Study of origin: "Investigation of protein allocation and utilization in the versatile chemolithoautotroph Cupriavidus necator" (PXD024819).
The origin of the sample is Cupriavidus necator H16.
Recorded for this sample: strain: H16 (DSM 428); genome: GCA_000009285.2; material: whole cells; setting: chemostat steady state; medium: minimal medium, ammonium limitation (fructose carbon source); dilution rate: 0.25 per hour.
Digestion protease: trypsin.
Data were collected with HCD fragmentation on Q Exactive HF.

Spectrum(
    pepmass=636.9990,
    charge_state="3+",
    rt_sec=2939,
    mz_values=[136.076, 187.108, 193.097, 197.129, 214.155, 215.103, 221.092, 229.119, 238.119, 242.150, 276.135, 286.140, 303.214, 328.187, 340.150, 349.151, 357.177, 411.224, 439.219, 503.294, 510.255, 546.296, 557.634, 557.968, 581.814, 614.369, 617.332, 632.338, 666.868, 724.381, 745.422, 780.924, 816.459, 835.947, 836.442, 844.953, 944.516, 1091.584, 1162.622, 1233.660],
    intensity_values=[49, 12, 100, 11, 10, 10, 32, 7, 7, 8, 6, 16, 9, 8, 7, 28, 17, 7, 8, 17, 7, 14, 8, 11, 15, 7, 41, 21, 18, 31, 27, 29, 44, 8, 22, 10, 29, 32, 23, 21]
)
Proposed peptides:
1. GYQLDVAAFQALEAERK	99%
PTMs: none | Elemental formula: C85H133N23O27 | Calculated mass: 1907.9741 Da | Mass error: +0.5 ppm | Intensity explained: 91% | Bonds covered: 13 of 16 | Organism: Cupriavidus necator
Assigned peaks: 136.076: Y immonium, 187.108: internal-DV-28, 193.097: a2, 214.155: internal-QL-28, 215.103: internal-DV, 221.092: b2, 229.119: internal-LD, 242.150: internal-QL, 276.135: internal-FQ, 286.140: internal-DVA, 303.214: y2, 328.187: internal-LDV, 349.151: b3, 357.177: internal-QLD, 503.294: y4, 546.296: y9^2, 581.814: y10^2, 617.332: y11^2, 632.338: y5, 666.868: y12^2, 724.381: y13^2, 745.422: y6, 780.924: y14^2, 816.459: y7, 835.947: y15-18^2, 836.442: y15-17^2, 844.953: y15^2, 944.516: y8, 1091.584: y9, 1162.622: y10, 1233.660: y11